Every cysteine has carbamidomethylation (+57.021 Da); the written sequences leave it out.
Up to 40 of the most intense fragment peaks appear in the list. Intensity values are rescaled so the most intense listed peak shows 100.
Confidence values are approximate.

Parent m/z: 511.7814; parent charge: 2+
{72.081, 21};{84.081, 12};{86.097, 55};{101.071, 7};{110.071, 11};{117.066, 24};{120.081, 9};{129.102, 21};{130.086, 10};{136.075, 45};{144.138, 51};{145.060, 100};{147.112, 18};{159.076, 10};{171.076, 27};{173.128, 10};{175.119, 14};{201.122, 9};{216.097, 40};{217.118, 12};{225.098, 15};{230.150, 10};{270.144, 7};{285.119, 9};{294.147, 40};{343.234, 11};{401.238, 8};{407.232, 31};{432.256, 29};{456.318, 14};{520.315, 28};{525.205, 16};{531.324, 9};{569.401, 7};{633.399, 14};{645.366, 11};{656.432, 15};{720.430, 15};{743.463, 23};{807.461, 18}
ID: SGASSIIIM[Oxidation]K (0.99)
Mods: oxidation on M9 | Chemical formula: C43H79N11O15S | Precursor mass error: +0.5 ppm | Explained intensity: 66% | Bonds covered: 8 of 9 | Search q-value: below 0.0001 | Protein match: Heterochromatin protein 1-binding protein 3 (hp1bp3, A0A8M1NV21) | Residues: 154-163 | Measured neutral mass: 1021.548 Da | Order not shown by the fragments: S1-G2
Assignments: 84.08 imm. K-NH3; 86.10 imm. L/I; 117.07 a2; 129.10 y1-H2O; 130.09 y1-NH3; 145.06 b2; 147.11 y1; 159.08 int(AS); 173.13 int(SI-CO); 201.12 int(SI); 216.10 b3; 230.15 y2-CH4SO; 285.12 b4-H2O; 294.15 y2; 343.23 y3-CH4SO; 401.24 int(SSII); 407.23 y3; 456.32 y4-CH4SO; 520.32 y4; 569.40 y5-CH4SO; 633.40 y5; 656.43 y6-CH4SO; 720.43 y6; 743.46 y7-CH4SO; 807.46 y7
Likely also present: SHNGEPTYNVSIGR (3+), giving 175.12 y1; 225.10 b2; 432.26 y4; 525.21 b5; 531.32 y5; 645.37 y6

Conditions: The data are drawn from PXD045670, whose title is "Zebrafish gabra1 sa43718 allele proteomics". The material is from Danio rerio. The sample: material: whole brain homogenate. The protein sample was treated with trypsin for digestion. Instrument | Q Exactive.